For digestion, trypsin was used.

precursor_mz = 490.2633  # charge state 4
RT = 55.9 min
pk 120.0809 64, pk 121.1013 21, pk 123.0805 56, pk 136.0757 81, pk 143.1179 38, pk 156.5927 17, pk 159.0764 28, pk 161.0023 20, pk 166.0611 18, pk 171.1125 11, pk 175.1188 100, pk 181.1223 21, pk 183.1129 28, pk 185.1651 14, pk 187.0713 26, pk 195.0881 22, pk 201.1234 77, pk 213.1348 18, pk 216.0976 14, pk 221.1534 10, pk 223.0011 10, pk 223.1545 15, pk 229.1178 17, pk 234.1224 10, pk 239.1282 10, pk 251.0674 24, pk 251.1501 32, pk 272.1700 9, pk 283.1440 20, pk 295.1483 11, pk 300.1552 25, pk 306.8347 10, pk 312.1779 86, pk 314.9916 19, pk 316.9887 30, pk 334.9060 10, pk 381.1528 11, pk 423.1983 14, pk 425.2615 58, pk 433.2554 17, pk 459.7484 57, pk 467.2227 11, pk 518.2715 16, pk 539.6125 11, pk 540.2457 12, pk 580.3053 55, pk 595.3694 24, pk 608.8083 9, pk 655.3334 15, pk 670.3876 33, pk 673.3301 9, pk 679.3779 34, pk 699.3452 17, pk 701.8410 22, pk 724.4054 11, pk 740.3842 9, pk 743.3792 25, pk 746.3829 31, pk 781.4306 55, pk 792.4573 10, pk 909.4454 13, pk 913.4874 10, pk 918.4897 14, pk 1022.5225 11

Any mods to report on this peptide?
None.

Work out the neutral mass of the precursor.
From (m/z − 1.00728) × 4 we get 1957.024 Da.

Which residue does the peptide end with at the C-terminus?
Arginine (R).

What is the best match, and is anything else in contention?
EVLHGLDYLHGEGIIHR
How sure: confident, 99%
Not ruled out: nothing close

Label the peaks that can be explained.
- 136.0757: Imm-Y
- 143.1179: internal GL-CO
- 156.5927: y(2)(2+)
- 171.1125: internal GL
- 175.1188: y(1)
- 195.0881: internal HG
- 201.1234: a(2)
- 213.1348: y(3)(2+)
- 223.1545: internal LH-CO
- 229.1178: b(2)
- 251.1501: internal LH
- 295.1483: y(2)-NH3
- 306.8347: y(8)(3+)
- 312.1779: y(2)
- 381.1528: internal HGEG
- 423.1983: internal HGLD
- 425.2615: y(3)
- 459.7484: y(8)(2+)
- 518.2715: b(5)-H2O
- 539.6125: y(14)(3+)
- 595.3694: y(5)
- 608.8083: b(11)-H2O(2+)
- 655.3334: y(11)(2+)
- 673.3301: b(12)-H2O(2+)
- 701.8410: b(13)-H2O(2+)
- 724.4054: y(6)
- 740.3842: y(13)(2+)
- 746.3829: b(7)-H2O
- 781.4306: y(7)
- 909.4454: b(8)-H2O
- 918.4897: y(8)
- 1022.5225: b(9)-H2O
Likely co-fragmented peptide: DALVLYER [z=2] - b(2) 187.0713, b(3) 300.1552, y(3) 467.2227, y(4) 580.3053, y(5) 679.3779, y(6) 792.4573